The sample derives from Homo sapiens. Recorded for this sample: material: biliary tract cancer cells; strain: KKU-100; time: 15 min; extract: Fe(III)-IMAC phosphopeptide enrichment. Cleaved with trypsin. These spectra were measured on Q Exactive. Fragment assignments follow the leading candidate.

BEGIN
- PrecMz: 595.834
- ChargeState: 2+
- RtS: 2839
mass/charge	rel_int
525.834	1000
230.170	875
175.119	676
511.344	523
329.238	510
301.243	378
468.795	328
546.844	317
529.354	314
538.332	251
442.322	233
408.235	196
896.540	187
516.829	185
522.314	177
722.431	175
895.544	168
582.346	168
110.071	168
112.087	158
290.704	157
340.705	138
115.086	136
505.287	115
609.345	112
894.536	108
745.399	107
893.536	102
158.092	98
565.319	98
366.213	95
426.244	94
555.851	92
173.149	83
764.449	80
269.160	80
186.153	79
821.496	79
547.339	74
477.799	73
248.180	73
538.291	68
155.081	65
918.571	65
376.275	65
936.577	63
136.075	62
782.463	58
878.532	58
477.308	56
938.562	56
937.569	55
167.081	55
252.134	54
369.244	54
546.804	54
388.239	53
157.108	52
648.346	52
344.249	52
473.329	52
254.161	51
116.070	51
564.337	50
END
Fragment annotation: intact tag = 230.170; y1 = 175.119; b3-H3PO4 = 511.344; b1 = 329.238; a1 = 301.243; p-H3PO4++ = 546.844; b2 = 442.322; internal PPGR = 408.235; y5 = 582.346; imm. R-NH3 = 112.087; y1-NH3 = 158.092; y5-NH3 = 565.319; y7-H3PO4 = 764.449; b7-H3PO4 = 918.571; internal PPG = 252.134; y3 = 388.239; y1-H2O = 157.108
Best match: [+229.1629]-VLS[+79.9663]PPGRR - 99%
Mods: a TMT 6/10/11-plex tag on the N-terminus and phosphorylation on S3
Chemical formula: C46[13C]4H89N15[15N]O15P
Monoisotopic mass: 1189.6535 Da
Bonds covered: 5 of 7
Species: Homo sapiens
Residues the ladder does not order: G6-R7